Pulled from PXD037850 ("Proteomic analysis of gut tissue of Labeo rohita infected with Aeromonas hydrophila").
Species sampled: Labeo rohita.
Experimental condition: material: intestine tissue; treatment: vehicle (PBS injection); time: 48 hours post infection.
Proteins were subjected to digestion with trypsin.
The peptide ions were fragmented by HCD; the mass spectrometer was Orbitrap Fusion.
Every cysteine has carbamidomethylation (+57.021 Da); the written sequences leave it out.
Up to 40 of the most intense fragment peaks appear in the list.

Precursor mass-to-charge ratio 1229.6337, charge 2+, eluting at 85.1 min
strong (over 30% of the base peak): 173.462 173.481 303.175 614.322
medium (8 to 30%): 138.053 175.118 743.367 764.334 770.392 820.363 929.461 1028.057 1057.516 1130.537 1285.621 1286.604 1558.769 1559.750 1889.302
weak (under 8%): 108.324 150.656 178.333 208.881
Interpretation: FNQNGLIISSVDIQSVEPVDQR
Conf.: 0.90
PTMs: none
Elemental formula: C106H172N30O37
Calculated monoisotopic mass: 2457.2500 Da
Precursor error: +1.2 ppm
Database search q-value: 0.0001
Precursor neutral mass: 2457.253 Da
Order not shown by the fragments: F1-I8, S9-V11, D12-I13, S15-V16, P18-D20
Peaks accounted for: 614.32 -> y5, 303.18 -> y2, 743.37 -> y6, 1558.77 -> y14, 1285.62 -> y11, 929.46 -> y8, 175.12 -> y1, 1057.52 -> y9